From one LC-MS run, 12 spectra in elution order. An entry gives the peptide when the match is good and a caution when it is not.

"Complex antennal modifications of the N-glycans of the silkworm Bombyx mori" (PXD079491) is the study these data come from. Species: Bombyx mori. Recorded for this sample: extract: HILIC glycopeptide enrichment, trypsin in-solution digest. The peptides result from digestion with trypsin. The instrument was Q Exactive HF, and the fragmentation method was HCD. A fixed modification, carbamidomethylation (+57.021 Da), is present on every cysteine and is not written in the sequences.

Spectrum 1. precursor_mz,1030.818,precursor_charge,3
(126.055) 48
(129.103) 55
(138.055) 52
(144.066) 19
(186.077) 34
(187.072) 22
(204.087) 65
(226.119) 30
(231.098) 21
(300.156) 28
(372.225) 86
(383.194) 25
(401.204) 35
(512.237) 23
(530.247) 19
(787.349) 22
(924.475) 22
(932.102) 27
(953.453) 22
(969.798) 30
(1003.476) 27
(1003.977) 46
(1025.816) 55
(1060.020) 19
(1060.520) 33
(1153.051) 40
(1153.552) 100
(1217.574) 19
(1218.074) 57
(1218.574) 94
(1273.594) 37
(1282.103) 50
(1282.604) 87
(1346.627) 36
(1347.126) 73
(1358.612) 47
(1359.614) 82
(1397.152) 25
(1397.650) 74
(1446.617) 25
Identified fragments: 372.225 (y3), 1358.612 (y12), 187.072 (b2), 300.156 (b3), 401.204 (b4), 530.247 (b5), 787.349 (b7), 129.103 (y1-18), 383.194 (b4-18), 512.237 (b5-18)
Match: ADITEQEGEITSTSAAKPEDVSNDTEPQK
Est. probability: 90%
Modified residues: none; Molecular formula: C126H204N34O56; Organism: Bombyx mori; Stretches of unproven order: A1-D2, Q6-E7, G8-K17, P18-E26, P27-K29

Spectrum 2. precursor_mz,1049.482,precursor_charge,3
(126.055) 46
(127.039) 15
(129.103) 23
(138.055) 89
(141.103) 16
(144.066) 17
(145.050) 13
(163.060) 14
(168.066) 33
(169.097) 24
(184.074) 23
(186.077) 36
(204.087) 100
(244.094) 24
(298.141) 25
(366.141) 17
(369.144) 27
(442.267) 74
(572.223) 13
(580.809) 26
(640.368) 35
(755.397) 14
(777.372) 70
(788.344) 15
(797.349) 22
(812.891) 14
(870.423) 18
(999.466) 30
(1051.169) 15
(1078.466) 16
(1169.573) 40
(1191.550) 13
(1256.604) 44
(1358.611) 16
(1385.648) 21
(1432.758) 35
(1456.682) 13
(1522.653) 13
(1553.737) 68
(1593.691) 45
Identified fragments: 442.267 (y4), 640.368 (y6), 755.397 (y7), 870.423 (y8), 999.466 (y9), 1169.573 (y11), 1256.604 (y12), 1385.648 (y13), 1456.682 (y14), 1553.737 (y15), 777.372 (y15^2+), 812.891 (y16^2+), 1078.466 (b11), 1191.550 (b12), 1522.653 (b15), 1593.691 (b16), 797.349 (b16^2+), 129.103 (y1-18), 788.344 (b8-17), 141.103 (internal AP-28), 169.097 (internal AP), 244.094 (internal EN), 298.141 (internal EAP)
Match: SKENSGTTGSEIDSEAPAESGLEDDPTPPTK
Est. probability: 90%
Modified residues: none; Molecular formula: C128H204N34O58; Stretches of unproven order: S1-E11, D13-E15, G21-L22, P26-T27, P28-K31

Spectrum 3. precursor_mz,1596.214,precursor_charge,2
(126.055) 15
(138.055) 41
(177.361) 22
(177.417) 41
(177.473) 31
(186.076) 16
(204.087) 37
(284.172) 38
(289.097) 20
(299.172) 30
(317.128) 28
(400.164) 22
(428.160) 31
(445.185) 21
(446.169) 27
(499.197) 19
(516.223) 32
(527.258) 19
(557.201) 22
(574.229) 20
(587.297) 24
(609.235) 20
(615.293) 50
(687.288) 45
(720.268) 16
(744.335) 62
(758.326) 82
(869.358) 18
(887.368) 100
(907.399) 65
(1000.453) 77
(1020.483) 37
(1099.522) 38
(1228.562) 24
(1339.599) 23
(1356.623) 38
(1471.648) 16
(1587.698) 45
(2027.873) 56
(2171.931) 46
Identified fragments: 284.172 (y2), 527.258 (y4), 687.288 (y5), 758.326 (y6), 887.368 (y7), 1000.453 (y8), 1099.522 (y9), 1228.562 (y10), 1356.623 (y11), 1471.648 (y12), 2027.873 (y18), 2171.931 (y20), 299.172 (b3), 516.223 (b5), 615.293 (b6), 744.335 (b7), 907.399 (b8), 1020.483 (b9), 869.358 (y7-18), 1339.599 (y11-17), 499.197 (b5-17), 587.297 (a6), 1587.698 (p-17^2+), 289.097 (internal QC), 317.128 (internal CGV), 445.185 (internal VQCG), 446.169 (internal CGVE)
Match: AVQCGVEYIGSPSGSNNDQEVIEACNEHK
Est. probability: 99%
Modified residues: only the fixed ones; Molecular formula: C130H203N39O51S2; Organism: Bombyx mori; Stretches of unproven order: A1-Q3, C4-G5, G10-S11, P12-N17, N26-E27, H28-K29

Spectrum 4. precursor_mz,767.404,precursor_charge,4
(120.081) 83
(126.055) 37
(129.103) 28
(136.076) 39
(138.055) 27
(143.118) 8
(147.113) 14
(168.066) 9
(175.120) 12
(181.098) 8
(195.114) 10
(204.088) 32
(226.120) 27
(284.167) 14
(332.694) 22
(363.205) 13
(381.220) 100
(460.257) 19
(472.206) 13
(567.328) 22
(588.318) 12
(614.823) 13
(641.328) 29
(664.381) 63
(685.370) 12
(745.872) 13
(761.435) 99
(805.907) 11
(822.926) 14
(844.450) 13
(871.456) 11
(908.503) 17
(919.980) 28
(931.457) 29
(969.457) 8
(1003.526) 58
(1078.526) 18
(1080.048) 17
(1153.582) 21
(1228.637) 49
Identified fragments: 175.120 (y1), 567.328 (y5), 284.167 (y5^2+), 664.381 (y6), 332.694 (y6^2+), 761.435 (y7), 381.220 (y7^2+), 908.503 (y8), 822.926 (y16^2+), 871.456 (y17^2+), 919.980 (y18^2+), 641.328 (b7), 1003.526 (b11), 1228.637 (b13), 614.823 (b13^2+), 844.450 (b18^2+), 1080.048 (b23^2+), 1153.582 (b24^2+), 195.114 (internal PP), 226.120 (internal PQ), 363.205 (internal PPPA), 460.257 (internal PPPAP), 472.206 (internal PTASD), 588.318 (internal PPPAPQ), 120.081 (imm(F))
Match: KASGAPEPPPAPQPPPPAPTASDFPPPPTPR
Est. probability: 90%
Modified residues: none; Molecular formula: C141H212N36O41; Stretches of unproven order: K1-E7, P8-A11, P12-Q13, P16-A18, P19-D23, P27-P30

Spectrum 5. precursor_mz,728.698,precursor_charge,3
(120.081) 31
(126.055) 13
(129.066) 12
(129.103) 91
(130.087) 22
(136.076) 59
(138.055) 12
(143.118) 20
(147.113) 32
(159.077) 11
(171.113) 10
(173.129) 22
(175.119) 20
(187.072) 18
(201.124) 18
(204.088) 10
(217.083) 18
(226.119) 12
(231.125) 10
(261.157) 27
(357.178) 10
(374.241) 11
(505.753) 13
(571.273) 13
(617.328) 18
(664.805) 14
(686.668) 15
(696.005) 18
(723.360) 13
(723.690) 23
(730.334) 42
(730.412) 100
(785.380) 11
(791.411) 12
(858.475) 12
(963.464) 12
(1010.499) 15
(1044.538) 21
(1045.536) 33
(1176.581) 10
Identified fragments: 147.113 (y1), 261.157 (y2), 374.241 (y3), 617.328 (y5), 730.412 (y6), 858.475 (y7), 1044.538 (y9), 129.103 (b2^2+), 130.087 (y1-17), 357.178 (internal QLD)
Match: KKHNDAVSEMGEQLDQLNK
Est. probability: 90%
Modified residues: none; Molecular formula: C90H150N28O33S; Stretches of unproven order: H3-M10, G11-E12, D15-Q16

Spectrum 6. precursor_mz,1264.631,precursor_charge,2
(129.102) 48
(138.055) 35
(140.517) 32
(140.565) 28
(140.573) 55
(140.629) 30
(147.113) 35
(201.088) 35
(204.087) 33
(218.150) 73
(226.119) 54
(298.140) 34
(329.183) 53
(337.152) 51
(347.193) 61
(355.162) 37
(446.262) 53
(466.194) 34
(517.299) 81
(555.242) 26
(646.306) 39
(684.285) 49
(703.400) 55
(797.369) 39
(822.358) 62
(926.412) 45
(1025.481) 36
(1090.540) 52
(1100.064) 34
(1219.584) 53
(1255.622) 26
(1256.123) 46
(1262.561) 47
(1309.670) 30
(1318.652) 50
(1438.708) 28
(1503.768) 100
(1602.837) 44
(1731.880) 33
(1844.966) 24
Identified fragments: 147.113 (y1), 218.150 (y2), 347.193 (y3), 446.262 (y4), 517.299 (y5), 703.400 (y7), 1090.540 (y11), 1219.584 (y12), 1318.652 (y13), 1503.768 (y15), 1602.837 (y16), 1731.880 (y17), 1844.966 (y18), 1100.064 (y22^2+), 201.088 (b2), 555.242 (b6), 684.285 (b7), 797.369 (b8), 926.412 (b9), 1025.481 (b10), 1309.670 (b13), 1438.708 (b14), 129.102 (y1-18), 329.183 (y3-18), 466.194 (b5-18), 1255.622 (p-18^2+), 1256.123 (p-17^2+), 226.119 (internal GPA), 298.140 (internal PAE), 355.162 (internal EGPA)
Match: AEEGPAELEVGKVEGNTDSVAVEAK
Est. probability: 99%
Modified residues: none; Molecular formula: C106H174N28O43; Organism: Bombyx mori; Stretches of unproven order: A1-E2, G4-A6, G11-K12, G15-D18, S19-V20

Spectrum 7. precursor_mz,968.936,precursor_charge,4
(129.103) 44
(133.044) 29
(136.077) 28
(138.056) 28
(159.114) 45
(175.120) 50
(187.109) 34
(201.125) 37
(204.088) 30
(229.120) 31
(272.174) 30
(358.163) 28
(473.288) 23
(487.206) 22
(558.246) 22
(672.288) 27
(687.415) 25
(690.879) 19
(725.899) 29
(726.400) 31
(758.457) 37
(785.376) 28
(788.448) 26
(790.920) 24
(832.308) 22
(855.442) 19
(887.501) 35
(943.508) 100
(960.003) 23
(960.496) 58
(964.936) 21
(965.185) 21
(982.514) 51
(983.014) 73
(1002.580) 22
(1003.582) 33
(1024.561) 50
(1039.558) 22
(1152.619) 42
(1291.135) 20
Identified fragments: 175.120 (y1), 943.508 (y8), 982.514 (y17^2+), 832.308 (b7), 133.044 (imm(C(cam))), 136.077 (imm(Y)), 983.014 (y17^2+ isotope)
Match: SFHCDGQSDCVDGSDEIGCAQVYITKPPQPSYVR
Est. probability: 60%
Further peaks fit a co-eluting peptide: DLEEANIQHEATLANLR, 2+, precursor 969.00. Ions: 229.120 (b2), 358.163 (b3), 487.206 (b4), 672.288 (b6), 687.415 (y6), 758.457 (y7), 1152.619 (y10)

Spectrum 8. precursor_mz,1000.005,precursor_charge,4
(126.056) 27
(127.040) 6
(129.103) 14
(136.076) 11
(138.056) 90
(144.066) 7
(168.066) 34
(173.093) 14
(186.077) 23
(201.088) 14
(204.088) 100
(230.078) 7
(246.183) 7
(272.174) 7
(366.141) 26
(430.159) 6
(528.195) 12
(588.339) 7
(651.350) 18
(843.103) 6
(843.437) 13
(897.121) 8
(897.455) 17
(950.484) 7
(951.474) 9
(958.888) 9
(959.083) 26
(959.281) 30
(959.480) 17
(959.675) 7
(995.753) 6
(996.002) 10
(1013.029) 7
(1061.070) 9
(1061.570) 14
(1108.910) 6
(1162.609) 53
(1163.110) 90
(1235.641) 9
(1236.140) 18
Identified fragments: 246.183 (y2), 1013.029 (y19^2+), 1108.910 (y31^3+), 201.088 (b2), 430.159 (b4), 129.103 (y1-18), 173.093 (a2), 995.753 (p-17^4+), 996.002 (p-17^4+ isotope)
Match: AENDSGVDEATVEVTVLDKPGKPEGPLEVSDVHAEHVK
Est. probability: 60%

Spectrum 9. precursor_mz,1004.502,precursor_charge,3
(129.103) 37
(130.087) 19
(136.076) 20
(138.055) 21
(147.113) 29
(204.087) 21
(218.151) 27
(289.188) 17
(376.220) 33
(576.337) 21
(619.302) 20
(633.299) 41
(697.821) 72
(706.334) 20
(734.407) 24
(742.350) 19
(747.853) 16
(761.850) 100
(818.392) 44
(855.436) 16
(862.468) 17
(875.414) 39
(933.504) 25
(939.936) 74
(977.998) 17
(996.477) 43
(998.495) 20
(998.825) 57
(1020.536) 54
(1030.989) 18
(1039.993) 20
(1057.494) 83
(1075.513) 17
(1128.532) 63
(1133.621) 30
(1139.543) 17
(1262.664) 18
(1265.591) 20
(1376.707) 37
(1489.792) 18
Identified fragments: 147.113 (y1), 218.151 (y2), 289.188 (y3), 376.220 (y4), 576.337 (y6), 734.407 (y8), 862.468 (y9), 933.504 (y10), 1020.536 (y11), 1133.621 (y12), 1262.664 (y13), 1376.707 (y14), 1489.792 (y15), 977.998 (y19^2+), 742.350 (b6), 855.436 (b7), 1057.494 (b9), 1128.532 (b10), 1265.591 (b11), 633.299 (b11^2+), 697.821 (b12^2+), 761.850 (b13^2+), 818.392 (b14^2+), 875.414 (b15^2+), 939.936 (b16^2+), 996.477 (b17^2+), 1039.993 (b18^2+), 1075.513 (b19^2+), 1139.543 (b20^2+), 129.103 (y1-18), 130.087 (y1-17), 1030.989 (b18-18^2+), 998.495 (p-18^3+), 998.825 (p-17^3+)
Match: RQAEQELSDAHEQLNELSAQSASLSAAK
Est. probability: 99%
Modified residues: none; Molecular formula: C123H203N39O49; Stretches of unproven order: R1-E6, S8-D9, S21-A22, S23-L24

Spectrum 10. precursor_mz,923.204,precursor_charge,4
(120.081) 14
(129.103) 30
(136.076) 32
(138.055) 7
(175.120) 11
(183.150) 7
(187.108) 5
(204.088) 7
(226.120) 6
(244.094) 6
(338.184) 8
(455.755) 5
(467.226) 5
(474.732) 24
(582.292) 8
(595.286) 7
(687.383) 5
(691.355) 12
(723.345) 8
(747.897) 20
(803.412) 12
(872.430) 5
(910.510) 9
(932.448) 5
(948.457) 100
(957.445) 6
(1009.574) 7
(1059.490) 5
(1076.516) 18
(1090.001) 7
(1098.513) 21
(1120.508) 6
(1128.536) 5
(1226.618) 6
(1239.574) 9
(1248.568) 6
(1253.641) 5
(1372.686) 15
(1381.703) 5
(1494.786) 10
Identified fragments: 175.120 (y1), 338.184 (y2), 467.226 (y3), 595.286 (y4), 723.345 (y5), 948.457 (y7), 474.732 (y7^2+), 1076.516 (y8), 1239.574 (y9), 1098.513 (y17^2+), 187.108 (b2), 910.510 (b8), 455.755 (b8^2+), 1009.574 (b9), 1253.641 (b11), 1381.703 (b12), 691.355 (b12^2+), 1494.786 (b13), 747.897 (b13^2+), 1059.490 (y8-17), 1090.001 (y17-17^2+), 226.120 (internal QP), 244.094 (internal DQ), 582.292 (internal PEQQV), 120.081 (imm(F)), 136.076 (imm(Y))
Match: VSLKPEQQVEDQLPLEQNFNNYQPQQQEYR
Est. probability: 90%
Modified residues: none; Molecular formula: C161H245N45O55; Organism: Bombyx mori; Stretches of unproven order: V1-S2, L3-Q8, E10-D11, P14-N21, P24-Q25

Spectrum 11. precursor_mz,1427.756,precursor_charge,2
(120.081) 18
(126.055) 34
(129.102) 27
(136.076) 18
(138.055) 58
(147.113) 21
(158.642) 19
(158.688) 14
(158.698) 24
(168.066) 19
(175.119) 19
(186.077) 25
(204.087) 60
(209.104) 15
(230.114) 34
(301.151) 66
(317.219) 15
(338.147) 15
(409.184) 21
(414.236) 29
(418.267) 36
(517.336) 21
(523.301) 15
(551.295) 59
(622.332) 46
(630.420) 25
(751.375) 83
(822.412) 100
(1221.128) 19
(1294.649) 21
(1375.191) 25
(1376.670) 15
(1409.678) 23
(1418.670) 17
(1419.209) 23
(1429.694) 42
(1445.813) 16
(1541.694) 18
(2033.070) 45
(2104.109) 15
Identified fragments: 147.113 (y1), 317.219 (y3), 418.267 (y4), 517.336 (y5), 630.420 (y6), 129.102 (y1-18), 120.081 (imm(F))
Match: FAPIHADAPPFVEM[Oxidation]SVEQEILVTGIK
Est. probability: 60%

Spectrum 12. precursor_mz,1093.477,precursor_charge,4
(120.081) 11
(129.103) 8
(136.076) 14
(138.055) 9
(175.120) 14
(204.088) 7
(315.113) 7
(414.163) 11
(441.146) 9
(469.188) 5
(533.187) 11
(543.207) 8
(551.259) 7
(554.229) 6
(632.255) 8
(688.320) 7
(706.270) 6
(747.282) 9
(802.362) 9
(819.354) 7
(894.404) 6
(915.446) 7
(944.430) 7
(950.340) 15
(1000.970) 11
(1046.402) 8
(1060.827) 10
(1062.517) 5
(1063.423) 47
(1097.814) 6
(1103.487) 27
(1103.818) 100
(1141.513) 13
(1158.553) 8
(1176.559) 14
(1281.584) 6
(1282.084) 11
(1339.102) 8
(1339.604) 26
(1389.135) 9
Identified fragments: 175.120 (y1), 551.259 (y4), 688.320 (y5), 802.362 (y6), 915.446 (y7), 1062.517 (y8), 1176.559 (y9), 944.430 (y15^2+), 1000.970 (y16^2+), 1281.584 (y21^2+), 1339.102 (y22^2+), 1103.487 (y28^3+), 543.207 (b5), 950.340 (b8), 1063.423 (b9), 1158.553 (y9-18), 1046.402 (b9-17), 315.113 (internal PGC), 414.163 (internal DPSN), 533.187 (internal PGCAM[Oxidation]), 554.229 (internal DQFY), 632.255 (internal PGCAM[Oxidation]V), 706.270 (internal PSNDEY), 120.081 (imm(F)), 136.076 (imm(Y)), 1103.818 (y28^3+ isotope), 1282.084 (y21^2+ isotope), 1339.604 (y22^2+ isotope)
Match: EDPSNDEYLPGCAM[Oxidation]VDSCSNILTGDQFYNFLNHNFDR
Est. probability: 85%
Modified residues: oxidation on M14; Molecular formula: C186H268N50O67S3; Stretches of unproven order: E1-N5, D6-Y8, P10-V15, S17-I21, T23-Y28, N34-D36